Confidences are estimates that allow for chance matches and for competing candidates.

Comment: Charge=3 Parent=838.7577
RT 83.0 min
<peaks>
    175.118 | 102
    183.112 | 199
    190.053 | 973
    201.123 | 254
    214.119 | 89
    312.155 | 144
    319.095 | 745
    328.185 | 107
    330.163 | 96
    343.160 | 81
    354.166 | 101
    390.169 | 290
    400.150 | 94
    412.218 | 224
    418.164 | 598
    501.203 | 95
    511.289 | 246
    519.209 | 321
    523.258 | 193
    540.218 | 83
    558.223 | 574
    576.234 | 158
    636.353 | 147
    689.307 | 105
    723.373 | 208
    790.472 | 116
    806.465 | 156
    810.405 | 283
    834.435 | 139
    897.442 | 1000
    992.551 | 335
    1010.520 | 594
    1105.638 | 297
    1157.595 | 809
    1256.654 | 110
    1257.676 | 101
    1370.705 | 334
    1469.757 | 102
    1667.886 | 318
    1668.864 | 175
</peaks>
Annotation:
175.118,y1
183.112,int VT-H2O
190.053,b1
201.123,int VT
214.119,int VN
312.155,int EVT-H2O
319.095,b2
330.163,int EVT
354.166,b3-CH4SO
390.169,a3
400.150,b3-H2O
412.218,int PTVN
418.164,b3
501.203,b4-H2O
511.289,int PTVNV
519.209,b4
523.258,y4
558.223,b5-H2O
576.234,b5
636.353,y5
689.307,b6
723.373,y6
810.405,y7
834.435,y15^2
897.442,y8
1010.520,y9
1157.595,y10
1256.654,y11
1370.705,y12
1469.757,y13
1667.886,y15
Top hit: [Acetyl]-M[Oxidation]EVTGLSAPTVNVFISSSLNSFR
Estimated probability: 0.99
Other contenders: -
Modifications: acetylation on the N-terminus and oxidation on M1; Monoisotopic mass: 2513.2472 Da; Precursor mass error: +1.6 ppm; Explained intensity: 87%; Bonds covered: 18 of 22; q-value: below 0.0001; From protein: Tubulin-folding cofactor B (TBCB, Q5E951); Location: 1-23; Species: Bos taurus; Neutral mass: 2513.251 Da

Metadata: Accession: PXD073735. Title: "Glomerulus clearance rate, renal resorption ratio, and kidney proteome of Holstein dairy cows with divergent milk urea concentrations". The sample material stems from Bos taurus. Experimental condition: strain: German Holstein; material: kidney cortex and medulla; medium: total mixed ration, 15% crude protein. The peptides come from proteins digested with trypsin. Spectra were acquired on Q Exactive HF.